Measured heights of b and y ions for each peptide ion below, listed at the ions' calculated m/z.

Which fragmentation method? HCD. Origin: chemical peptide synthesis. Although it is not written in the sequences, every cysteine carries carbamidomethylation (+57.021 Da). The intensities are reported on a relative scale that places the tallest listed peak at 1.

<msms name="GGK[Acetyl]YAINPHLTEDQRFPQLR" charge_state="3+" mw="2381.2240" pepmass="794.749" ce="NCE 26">
<mz_values>175.119 285.156 448.219 472.775 513.314 519.256 530.288 632.340 645.333 701.875 746.383 770.405 818.931 875.953 932.495 944.542 968.013 1049.545 1093.579 1438.696</mz_values>
<intensity_values>0.03 0.66 0.10 0.31 0.01 0.25 0.03 0.11 0.07 0.04 0.04 0.08 0.96 0.83 0.68 0.09 1.00 0.98 0.01 0.04</intensity_values>
<ion>"y1" "b3" "b4" "y7^2+" "y4" "b5" "y8^2+" "b6" "y10^2+" "y11^2+" "b7" "y12^2+" "y13^2+" "y14^2+" "y15^2+" "y7" "y16^2+" "y17^2+" "b10" "b13"</ion>
</msms>

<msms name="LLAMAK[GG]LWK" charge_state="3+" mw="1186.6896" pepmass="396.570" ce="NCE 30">
<mz_values>147.113 227.175 298.213 333.192 380.229 445.749 446.276 688.414 759.451 890.492 961.529</mz_values>
<intensity_values>0.37 0.47 0.17 0.62 0.03 0.12 0.36 0.34 1.00 0.37 0.18</intensity_values>
<ion>"y1" "b2" "b3" "y2" "y5^2+" "y6^2+" "y3" "y4" "y5" "y6" "y7"</ion>
</msms>

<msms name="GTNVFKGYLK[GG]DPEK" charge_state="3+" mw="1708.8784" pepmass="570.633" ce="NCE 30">
<mz_values>147.113 159.076 273.119 365.690 372.188 373.208 422.232 488.235 503.764 519.256 532.275 596.322 647.351 669.346 669.856 704.373 719.390 730.373 776.412 782.394 843.457 867.436 980.520 1006.520 1063.542 1191.637 1338.705</mz_values>
<intensity_values>0.18 0.29 0.18 0.05 0.11 0.97 0.10 0.29 0.02 0.03 0.05 0.34 0.02 0.03 0.97 0.06 0.50 0.44 1.00 0.03 0.19 0.11 0.04 0.09 0.44 0.06 0.04</intensity_values>
<ion>"y1" "b2" "b3" "y5^2+" "b4" "y3" "y6^2+" "y4" "y7^2+" "b5" "y8^2+" "y9^2+" "b6" "b11^2+" "y10^2+" "b7" "y11^2+" "y5" "y12^2+" "b13^2+" "y6" "b8" "b9" "y7" "y8" "y9" "y10"</ion>
</msms>

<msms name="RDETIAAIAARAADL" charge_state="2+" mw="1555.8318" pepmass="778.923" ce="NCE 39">
<mz_values>132.102 247.129 272.135 379.196 401.178 435.738 471.256 502.226 506.775 545.304 584.825 615.310 616.341 620.344 655.862 686.347 687.378 700.873 713.376 757.384 800.462 870.468 871.500 941.505 942.537 1012.542 1055.621 1156.668 1285.711 1400.738</mz_values>
<intensity_values>0.13 0.19 0.40 0.24 0.32 0.15 0.11 0.09 0.03 0.05 0.37 0.16 0.08 0.08 0.19 0.30 0.19 0.06 1.00 0.90 0.12 0.38 0.23 0.25 0.42 0.19 0.15 0.16 0.13 0.12</intensity_values>
<ion>"y1" "y2" "b2" "b7^2+" "b3" "b8^2+" "b9^2+" "b4" "b10^2+" "y5" "b11^2+" "b5" "y6" "b12^2+" "b13^2+" "b6" "y7" "y14^2+" "b14^2+" "b7" "y8" "b8" "y9" "b9" "y10" "b10" "y11" "y12" "y13" "y14"</ion>
</msms>

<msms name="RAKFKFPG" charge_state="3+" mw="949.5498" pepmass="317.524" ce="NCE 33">
<mz_values>173.092 228.146 252.158 316.206 320.160 356.240 389.740 448.255 503.309 631.404</mz_values>
<intensity_values>1.00 0.46 0.09 0.41 0.16 0.38 0.30 0.06 0.36 0.33</intensity_values>
<ion>"y2" "b2" "b4^2+" "b5^2+" "y3" "b3" "b6^2+" "y4" "b4" "b5"</ion>
</msms>

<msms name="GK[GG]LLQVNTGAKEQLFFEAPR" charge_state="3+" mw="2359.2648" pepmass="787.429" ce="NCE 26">
<mz_values>175.119 272.172 300.167 343.209 413.251 472.251 526.335 619.320 632.838 654.393 668.356 677.378 696.867 741.407 747.391 753.462 766.388 797.949 804.412 853.947 871.483 879.472 917.976 974.518 1007.531 1009.539 1031.060 1045.057 1096.611 1136.573 1264.668 1392.727 1493.775</mz_values>
<intensity_values>0.03 0.05 0.20 0.07 0.26 0.05 0.15 0.11 0.07 0.09 0.02 0.04 0.06 0.07 0.07 0.07 0.17 0.07 0.25 0.35 0.04 0.09 0.47 0.78 0.08 0.03 1.00 0.02 0.04 0.07 0.03 0.02 0.02</intensity_values>
<ion>"y1" "y2" "b2" "y3" "b3" "y4" "b4" "y5" "y10^2+" "b5" "y11^2+" "b12^2+" "y12^2+" "b13^2+" "y13^2+" "b6" "y6" "b14^2+" "y14^2+" "y15^2+" "b15^2+" "y7" "y16^2+" "y17^2+" "y8" "b17^2+" "y18^2+" "b18^2+" "b10" "y9" "y10" "y12" "y13"</ion>
</msms>

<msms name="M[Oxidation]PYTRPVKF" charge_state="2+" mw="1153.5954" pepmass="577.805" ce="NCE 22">
<mz_values>166.086 245.095 294.181 408.159 455.761 490.302 495.266 646.404 665.308 747.451 861.429 910.515 989.524 1007.567</mz_values>
<intensity_values>0.19 0.11 0.10 0.10 0.23 0.08 1.00 0.04 0.07 0.16 0.16 0.19 0.06 0.14</intensity_values>
<ion>"y1" "b2" "y2" "b3" "y7^2+" "y4" "b8^2+" "y5" "b5" "y6" "b7" "y7" "b8" "y8"</ion>
</msms>

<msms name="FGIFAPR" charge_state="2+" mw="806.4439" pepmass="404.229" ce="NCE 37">
<mz_values>175.119 205.097 272.172 318.181 343.209 490.277 603.361 660.383</mz_values>
<intensity_values>0.21 0.19 0.25 0.13 0.29 1.00 0.17 0.58</intensity_values>
<ion>"y1" "b2" "y2" "b3" "y3" "y4" "y5" "y6"</ion>
</msms>

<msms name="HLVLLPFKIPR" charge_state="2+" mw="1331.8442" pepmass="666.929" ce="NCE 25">
<mz_values>175.119 251.150 272.172 350.219 385.256 435.782 463.303 541.858 576.387 598.400 660.419 757.472 870.556 948.603 983.640 1061.687 1082.708 1195.792</mz_values>
<intensity_values>0.02 1.00 0.08 0.34 0.04 0.01 0.32 0.11 0.57 0.20 0.02 0.93 0.27 0.02 0.49 0.03 0.87 0.10</intensity_values>
<ion>"y1" "b2" "y2" "b3" "y3" "y7^2+" "b4" "y9^2+" "b5" "y10^2+" "y5" "y6" "y7" "b8" "y8" "b9" "y9" "y10"</ion>
</msms>